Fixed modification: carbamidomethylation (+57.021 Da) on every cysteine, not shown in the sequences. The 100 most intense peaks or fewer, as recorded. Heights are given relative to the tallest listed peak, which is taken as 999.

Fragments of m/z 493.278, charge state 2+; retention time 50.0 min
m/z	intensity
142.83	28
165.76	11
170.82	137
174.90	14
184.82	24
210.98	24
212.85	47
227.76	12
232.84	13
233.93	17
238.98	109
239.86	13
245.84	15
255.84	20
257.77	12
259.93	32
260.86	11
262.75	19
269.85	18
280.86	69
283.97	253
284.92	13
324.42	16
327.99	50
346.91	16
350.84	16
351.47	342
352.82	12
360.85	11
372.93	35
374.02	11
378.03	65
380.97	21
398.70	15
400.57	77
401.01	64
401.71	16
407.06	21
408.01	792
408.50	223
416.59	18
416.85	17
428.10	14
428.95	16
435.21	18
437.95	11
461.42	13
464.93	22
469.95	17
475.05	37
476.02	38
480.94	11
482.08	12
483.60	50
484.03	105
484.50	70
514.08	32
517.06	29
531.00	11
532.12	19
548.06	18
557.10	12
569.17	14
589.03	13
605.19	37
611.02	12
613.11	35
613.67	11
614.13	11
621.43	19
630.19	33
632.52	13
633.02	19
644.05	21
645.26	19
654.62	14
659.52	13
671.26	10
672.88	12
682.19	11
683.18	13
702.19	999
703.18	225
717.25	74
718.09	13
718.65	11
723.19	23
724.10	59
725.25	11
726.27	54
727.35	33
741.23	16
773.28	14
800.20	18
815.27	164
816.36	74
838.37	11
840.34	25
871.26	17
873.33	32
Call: AVLPGMIER, probability 50%; AVLPGMLER, probability 50%
Peak annotations for the leading candidate: y5 at 605.19, y6 at 702.19, y6^2 at 351.47, y7 at 815.27, y7^2 at 408.01, b2 at 170.82, b3 at 283.97, b4 at 380.97, precursor-H2O^2 at 484.03, y6 iso1 at 703.18, y7 iso1 at 816.36

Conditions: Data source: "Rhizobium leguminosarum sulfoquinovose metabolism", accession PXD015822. The sample originates from Rhizobium cf. leguminosarum. Sample details: material: whole cell lysate; treatment: sulfoquinovose. Proteins were digested with trypsin. The mass spectrometer used was LTQ Orbitrap Elite, with CID as the fragmentation method. MS2 resolution: low (0.5 m/z tolerance).